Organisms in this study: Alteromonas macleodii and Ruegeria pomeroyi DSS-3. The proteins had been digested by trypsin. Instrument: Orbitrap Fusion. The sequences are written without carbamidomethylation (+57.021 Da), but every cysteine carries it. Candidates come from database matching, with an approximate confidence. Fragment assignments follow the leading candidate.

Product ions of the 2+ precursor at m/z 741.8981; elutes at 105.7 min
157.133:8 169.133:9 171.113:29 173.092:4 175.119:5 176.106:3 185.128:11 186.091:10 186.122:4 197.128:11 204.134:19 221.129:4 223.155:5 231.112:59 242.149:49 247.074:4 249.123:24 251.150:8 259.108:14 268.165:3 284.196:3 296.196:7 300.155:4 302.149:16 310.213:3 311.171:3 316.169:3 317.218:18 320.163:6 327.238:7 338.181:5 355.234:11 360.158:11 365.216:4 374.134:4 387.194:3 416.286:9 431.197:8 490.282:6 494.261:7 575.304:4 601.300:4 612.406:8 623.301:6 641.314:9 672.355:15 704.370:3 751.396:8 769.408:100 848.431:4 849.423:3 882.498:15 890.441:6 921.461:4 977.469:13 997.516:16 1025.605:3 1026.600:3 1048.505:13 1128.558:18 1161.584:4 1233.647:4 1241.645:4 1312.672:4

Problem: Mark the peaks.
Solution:
575.304: y5
672.355: y6
769.408: y7
882.498: y8
997.516: y9
1128.558: y10
1241.645: y11
1312.672: y12
171.113: b2
242.149: b3
355.234: b4
601.300: b6
751.396: y7-H2O
327.238: a4
157.133: int. AL-CO
185.128: int. AL
247.074: int. MD
268.165: int. PGL
284.196: int. VAL
300.155: int. GLE
316.169: int. ALM
360.158: int. LMD
365.216: int. LPPG
431.197: int. ALMD
494.261: int. PPGLE
623.301: int. PPGLEE

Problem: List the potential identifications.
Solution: AVALMDLPPGLEEK (confidence 99%)
Another precursor seems to contribute: FTALASGEVDMLAR [z=2] - y1 175.119, b2 249.123, y4 490.282, y6 704.370, y8 890.441, y9 977.469, y10 1048.505, y11 1161.584